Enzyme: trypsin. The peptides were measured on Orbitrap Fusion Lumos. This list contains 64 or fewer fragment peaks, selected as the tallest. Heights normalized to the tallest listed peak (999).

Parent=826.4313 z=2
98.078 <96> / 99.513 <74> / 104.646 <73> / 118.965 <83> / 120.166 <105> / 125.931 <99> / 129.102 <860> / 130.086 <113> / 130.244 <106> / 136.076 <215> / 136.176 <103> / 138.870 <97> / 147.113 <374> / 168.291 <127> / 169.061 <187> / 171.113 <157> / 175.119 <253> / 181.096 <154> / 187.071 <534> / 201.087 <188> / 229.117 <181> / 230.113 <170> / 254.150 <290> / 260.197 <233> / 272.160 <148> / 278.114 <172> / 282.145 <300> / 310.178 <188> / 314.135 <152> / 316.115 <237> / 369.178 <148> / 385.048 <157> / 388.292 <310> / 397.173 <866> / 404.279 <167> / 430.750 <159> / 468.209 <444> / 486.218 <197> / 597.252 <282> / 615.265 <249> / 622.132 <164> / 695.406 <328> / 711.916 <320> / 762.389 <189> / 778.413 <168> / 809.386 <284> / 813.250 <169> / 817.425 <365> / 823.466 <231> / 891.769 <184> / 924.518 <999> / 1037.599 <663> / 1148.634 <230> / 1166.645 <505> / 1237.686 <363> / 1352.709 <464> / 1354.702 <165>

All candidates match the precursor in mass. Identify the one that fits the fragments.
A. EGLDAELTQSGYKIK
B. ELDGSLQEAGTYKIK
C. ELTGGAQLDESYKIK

A, peptide EGLDAELTQSGYKIK.

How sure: confident, 99%
Assignments: y(1) 147.113 | y(2) 260.197 | y(3) 388.292 | y(6) 695.406 | y(7) 823.466 | y(8) 924.518 | y(9) 1037.599 | y(10) 1166.645 | y(11) 1237.686 | y(12) 1352.709 | b(2) 187.071 | b(5) 486.218 | b(6) 615.265 | y(1)-H2O 129.102 | y(1)-NH3 130.086 | y(10)-H2O 1148.634 | b(2)-H2O 169.061 | b(3)-H2O 282.145 | b(4)-H2O 397.173 | b(5)-H2O 468.209 | b(6)-H2O 597.252 | a(3) 272.160 | prec-H2O++ 817.425 | int. GL 171.113 | int. AE 201.087 | int. LD 229.117 | int. TQ 230.113 | int. DAE 316.115 | imm(Y) 136.076